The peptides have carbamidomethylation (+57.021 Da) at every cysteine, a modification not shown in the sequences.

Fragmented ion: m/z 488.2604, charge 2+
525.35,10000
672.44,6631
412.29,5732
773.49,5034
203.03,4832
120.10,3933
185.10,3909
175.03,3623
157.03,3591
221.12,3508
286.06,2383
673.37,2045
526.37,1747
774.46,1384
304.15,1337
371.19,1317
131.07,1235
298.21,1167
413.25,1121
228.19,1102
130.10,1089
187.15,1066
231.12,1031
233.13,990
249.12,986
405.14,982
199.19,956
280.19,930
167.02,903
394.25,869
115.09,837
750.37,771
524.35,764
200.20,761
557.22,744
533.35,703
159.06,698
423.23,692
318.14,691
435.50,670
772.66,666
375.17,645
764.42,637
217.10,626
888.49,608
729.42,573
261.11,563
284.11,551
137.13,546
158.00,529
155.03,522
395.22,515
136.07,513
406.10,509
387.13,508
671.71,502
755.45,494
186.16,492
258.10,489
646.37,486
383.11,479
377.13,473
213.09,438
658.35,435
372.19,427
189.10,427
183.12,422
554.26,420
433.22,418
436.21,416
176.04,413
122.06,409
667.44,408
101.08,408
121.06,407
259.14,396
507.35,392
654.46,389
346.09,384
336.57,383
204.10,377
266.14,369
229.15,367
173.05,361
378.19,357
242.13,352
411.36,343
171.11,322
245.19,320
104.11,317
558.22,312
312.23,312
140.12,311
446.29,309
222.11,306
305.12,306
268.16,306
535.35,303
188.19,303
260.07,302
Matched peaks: imm. F at 120.10 | a2+ at 175.03 | y1+ at 185.10 | b2+ at 203.03 | y2-H2O+ at 280.19 | b3-H2O+ at 286.06 | y2+ at 298.21 | b3+ at 304.15 | y3-H2O+ at 394.25 | y3+ at 412.29 | y3+ iso1 at 413.25 | b4-H2O+ at 433.22 | y4+ at 525.35 | y4+ iso1 at 526.37 | y5+ at 672.44 | y5+ iso1 at 673.37 | y6-H2O+ at 755.45 | y6+ at 773.49 | y6+ iso1 at 774.46 | y7+ at 888.49
Best hit: SDTFINLR[+10.0083]
Probability correct: 99%
Modifications: a heavy SILAC label on R8
Elemental formula: C36[13C]6H68N8[15N]4O14
Error: +0.2 ppm
Share of listed intensity explained: 54%
Bond coverage: 7 of 7
Source protein: Calpain-2 catalytic subunit (CAPN2, P17655)
Residues: 462-469
Protein's organism: Homo sapiens
Neutral mass: 974.506 Da
Order not shown by the fragments: none

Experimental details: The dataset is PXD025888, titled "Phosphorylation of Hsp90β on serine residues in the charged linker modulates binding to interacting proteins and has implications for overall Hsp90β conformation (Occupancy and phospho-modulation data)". The sample is from Homo sapiens. The instrument in this experiment was Orbitrap Fusion. Expect fragment mass errors of up to 0.5 m/z.